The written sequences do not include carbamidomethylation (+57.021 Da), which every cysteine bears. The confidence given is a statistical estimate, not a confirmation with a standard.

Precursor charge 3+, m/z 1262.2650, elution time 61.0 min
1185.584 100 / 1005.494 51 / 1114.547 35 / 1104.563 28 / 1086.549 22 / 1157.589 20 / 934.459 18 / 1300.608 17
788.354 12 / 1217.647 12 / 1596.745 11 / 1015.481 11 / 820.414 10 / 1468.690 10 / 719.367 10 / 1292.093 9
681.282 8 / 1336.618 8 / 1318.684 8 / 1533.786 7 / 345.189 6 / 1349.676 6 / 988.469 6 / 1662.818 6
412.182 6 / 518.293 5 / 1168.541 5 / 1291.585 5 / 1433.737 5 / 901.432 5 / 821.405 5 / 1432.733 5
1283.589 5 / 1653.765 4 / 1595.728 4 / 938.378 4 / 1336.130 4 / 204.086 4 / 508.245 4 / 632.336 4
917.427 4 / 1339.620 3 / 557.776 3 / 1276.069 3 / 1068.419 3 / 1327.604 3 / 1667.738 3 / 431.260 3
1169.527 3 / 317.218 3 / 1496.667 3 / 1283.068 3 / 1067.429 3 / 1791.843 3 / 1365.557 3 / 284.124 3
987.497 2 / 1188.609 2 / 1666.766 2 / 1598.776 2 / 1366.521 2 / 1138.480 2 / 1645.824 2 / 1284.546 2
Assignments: y3 = 317.218 | y4 = 431.260 | y5 = 518.293 | y6 = 632.336 | y7 = 719.367 | y8 = 820.414 | y9 = 934.459 | y10 = 1005.494 | y11 = 1104.563 | y12 = 1217.647 | y13 = 1318.684 | y14 = 1432.733 | y15 = 1533.786 | y16 = 1662.818 | y25++ = 1300.608 | y26++ = 1336.130 | b3 = 345.189 | b8 = 788.354 | b9 = 901.432 | b10 = 1015.481 | b10++ = 508.245 | b11 = 1114.547 | b11++ = 557.776 | b12 = 1185.584 | b15 = 1468.690 | b16 = 1596.745 | b17 = 1653.765 | y9-NH3 = 917.427 | y10-H2O = 987.497 | y10-NH3 = 988.469 | y11-H2O = 1086.549 | y25-H2O++ = 1291.585 | y25-NH3++ = 1292.093 | y26-NH3++ = 1327.604 | b25-NH3++ = 1276.069 | a12 = 1157.589 | int(PGE) = 284.124 | int(PGEQ) = 412.182 | y14 iso1 = 1433.737
Putative peptide: STRPGSSDINVAPGEQGPDQEETNTLVANTSNSNGLK
Confidence: 99%
Mods: none
Taxon: Homo sapiens
Neutral mass: 3783.773 Da
Residues the ladder does not order: S1-R3, P4-D8, P13-E15, P18-E21, G35-K37

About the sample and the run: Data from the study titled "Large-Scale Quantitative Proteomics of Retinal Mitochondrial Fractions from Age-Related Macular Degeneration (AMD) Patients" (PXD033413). Source species: Homo sapiens. Conditions of this sample: material: retinal pigment epithelium, organelle-enriched fraction; clinical group: early AMD (Minnesota Grading System stage 2). The peptides come from proteins digested with trypsin. Analysis was carried out on Orbitrap Fusion Lumos.